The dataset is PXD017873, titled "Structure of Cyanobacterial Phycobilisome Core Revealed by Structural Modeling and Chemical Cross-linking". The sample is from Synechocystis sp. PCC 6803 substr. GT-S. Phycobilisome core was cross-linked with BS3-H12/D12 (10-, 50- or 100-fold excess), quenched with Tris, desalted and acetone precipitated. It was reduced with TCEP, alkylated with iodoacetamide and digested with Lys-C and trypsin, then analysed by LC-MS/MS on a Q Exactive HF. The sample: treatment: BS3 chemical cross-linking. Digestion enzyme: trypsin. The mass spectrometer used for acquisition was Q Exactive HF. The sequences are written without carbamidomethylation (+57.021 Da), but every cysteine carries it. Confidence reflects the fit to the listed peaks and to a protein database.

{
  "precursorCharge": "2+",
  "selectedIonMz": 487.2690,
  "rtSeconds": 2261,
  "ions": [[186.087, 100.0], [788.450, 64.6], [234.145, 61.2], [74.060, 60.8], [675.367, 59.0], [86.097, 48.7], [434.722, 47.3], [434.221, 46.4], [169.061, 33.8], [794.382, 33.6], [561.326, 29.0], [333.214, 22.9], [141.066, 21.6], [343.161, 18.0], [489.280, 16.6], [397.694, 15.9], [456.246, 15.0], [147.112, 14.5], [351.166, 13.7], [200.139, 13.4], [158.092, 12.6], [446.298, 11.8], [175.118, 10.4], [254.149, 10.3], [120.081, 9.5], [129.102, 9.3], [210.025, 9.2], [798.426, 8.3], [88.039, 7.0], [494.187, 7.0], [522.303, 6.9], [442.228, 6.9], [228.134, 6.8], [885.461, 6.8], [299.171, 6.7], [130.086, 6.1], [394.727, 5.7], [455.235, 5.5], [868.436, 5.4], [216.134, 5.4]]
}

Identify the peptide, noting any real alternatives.
1. ANLNDLVSK (secure, 99%)

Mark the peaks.
* 186.087 = b2
* 788.450 = y7
* 234.145 = y2
* 675.367 = y6
* 86.097 = immonium L/I
* 169.061 = b2-NH3
* 561.326 = y5
* 333.214 = y3
* 343.161 = internal-LND
* 456.246 = internal-LNDL
* 147.112 = y1
* 200.139 = internal-NL-CO
* 158.092 = a2
* 446.298 = y4
* 129.102 = y1-H2O
* 88.039 = immonium D
* 442.228 = internal-NDLV
* 228.134 = internal-NL
* 885.461 = y8-NH3
* 299.171 = b3
* 130.086 = y1-NH3
* 394.727 = y7++
* 216.134 = y2-H2O

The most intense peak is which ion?
m/z 186.087 = b2; the first 2 residues (AN), charge 1+.